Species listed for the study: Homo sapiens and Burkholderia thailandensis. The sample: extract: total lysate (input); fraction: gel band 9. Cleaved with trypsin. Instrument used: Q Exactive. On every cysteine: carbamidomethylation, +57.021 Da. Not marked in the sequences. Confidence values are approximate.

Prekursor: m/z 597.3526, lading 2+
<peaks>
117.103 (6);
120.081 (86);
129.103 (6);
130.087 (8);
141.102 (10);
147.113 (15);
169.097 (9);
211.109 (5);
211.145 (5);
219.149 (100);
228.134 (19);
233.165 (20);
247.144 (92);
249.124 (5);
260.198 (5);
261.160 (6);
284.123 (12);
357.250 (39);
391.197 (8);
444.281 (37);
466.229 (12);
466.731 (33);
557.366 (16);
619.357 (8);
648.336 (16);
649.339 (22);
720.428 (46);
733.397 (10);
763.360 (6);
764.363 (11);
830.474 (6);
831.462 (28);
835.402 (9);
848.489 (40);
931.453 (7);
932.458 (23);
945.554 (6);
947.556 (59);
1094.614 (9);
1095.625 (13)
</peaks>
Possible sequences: {"VFVQYLSPLK": "99%"}
PTMs: none
Share of listed intensity explained: 72%
Backbone bonds with an ion: 8 of 9
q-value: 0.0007
Order not fixed by the main ion series: V1-F2
Fragment assignments: {"imm. F": 120.081, "y1-18": 129.103, "y1-17": 130.087, "y1": 147.113, "internal PL": 211.145, "a2": 219.149, "internal VQ": 228.134, "b2": 247.144, "y2": 260.198, "y3": 357.250, "internal VQY": 391.197, "y4": 444.281, "y5": 557.366, "y6": 720.428, "b6-17": 733.397, "y7-18": 830.474, "y7-17": 831.462, "y7": 848.489, "y8": 947.556}